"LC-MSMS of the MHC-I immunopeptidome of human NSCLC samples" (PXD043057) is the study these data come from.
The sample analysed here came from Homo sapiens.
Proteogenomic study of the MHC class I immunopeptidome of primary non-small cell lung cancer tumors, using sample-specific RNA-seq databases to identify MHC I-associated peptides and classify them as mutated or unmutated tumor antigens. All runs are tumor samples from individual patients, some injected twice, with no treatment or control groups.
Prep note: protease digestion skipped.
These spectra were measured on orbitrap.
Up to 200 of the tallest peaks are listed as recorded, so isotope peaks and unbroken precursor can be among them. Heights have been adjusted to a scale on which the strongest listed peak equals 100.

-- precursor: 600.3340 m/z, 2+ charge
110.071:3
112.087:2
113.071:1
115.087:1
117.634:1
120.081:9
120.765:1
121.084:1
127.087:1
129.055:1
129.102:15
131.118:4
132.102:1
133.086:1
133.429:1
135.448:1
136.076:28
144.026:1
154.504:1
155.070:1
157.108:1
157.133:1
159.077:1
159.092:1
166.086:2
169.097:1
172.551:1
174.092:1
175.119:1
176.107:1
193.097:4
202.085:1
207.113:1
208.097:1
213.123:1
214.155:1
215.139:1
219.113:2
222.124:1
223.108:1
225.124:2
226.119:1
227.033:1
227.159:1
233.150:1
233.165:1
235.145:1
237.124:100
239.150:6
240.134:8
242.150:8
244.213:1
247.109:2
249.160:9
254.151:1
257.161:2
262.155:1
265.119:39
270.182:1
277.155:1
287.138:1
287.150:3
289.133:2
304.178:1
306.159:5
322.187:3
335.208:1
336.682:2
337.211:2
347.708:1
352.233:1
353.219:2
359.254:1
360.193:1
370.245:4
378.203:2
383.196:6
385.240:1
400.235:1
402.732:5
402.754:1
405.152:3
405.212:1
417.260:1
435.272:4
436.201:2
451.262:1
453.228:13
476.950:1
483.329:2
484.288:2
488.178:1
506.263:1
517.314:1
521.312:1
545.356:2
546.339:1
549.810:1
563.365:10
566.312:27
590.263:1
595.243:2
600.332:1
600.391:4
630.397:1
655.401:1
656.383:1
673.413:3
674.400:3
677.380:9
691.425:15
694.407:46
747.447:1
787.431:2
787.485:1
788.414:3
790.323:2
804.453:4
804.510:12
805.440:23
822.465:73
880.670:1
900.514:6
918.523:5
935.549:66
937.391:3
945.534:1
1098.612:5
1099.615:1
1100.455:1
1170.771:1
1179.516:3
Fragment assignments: immonium R-NH3 = 112.087, immonium F = 120.081, immonium F isotope = 121.084, immonium Y = 136.076, internal IQ-CO = 214.155, a2 = 237.124, internal IQ = 242.150, b2-H2O = 247.109, internal YI-CO = 249.160, internal QK = 257.161, b2 = 265.119, internal YI = 277.155, y2-NH3 = 289.133, internal FR = 304.178, y2 = 306.159, y5++ = 347.708, b3-H2O = 360.193, internal IQK = 370.245, b3 = 378.203, internal YIQ = 405.212, internal IFR = 417.260, y3-NH3 = 436.201, y3 = 453.228, internal IQKI = 483.329, b4 = 506.263, internal QKIF = 517.314, internal KIFR = 545.356, y8++ = 549.810, y4 = 566.312, precursor++ = 600.332, y5-NH3 = 677.380, y5 = 694.407, b6 = 747.447, y6-NH3 = 805.440, y6 = 822.465, y7-NH3 = 918.523, y7 = 935.549, y8 = 1098.612, y8 isotope = 1099.615
Proposed sequence: TYIQKIFRM
Assignment confidence: high, 99%
Modifications: none; Molecular formula: C56H90N14O13S; Calculated monoisotopic mass: 1198.6533 Da; Matched intensity: 71%; Backbone bonds with an ion: 7 of 8; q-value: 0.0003; Source protein: Peroxisomal acyl-coenzyme A oxidase 3 (ACOX3, O15254); Protein positions: 142-150; Stretches of unproven order: R8-M9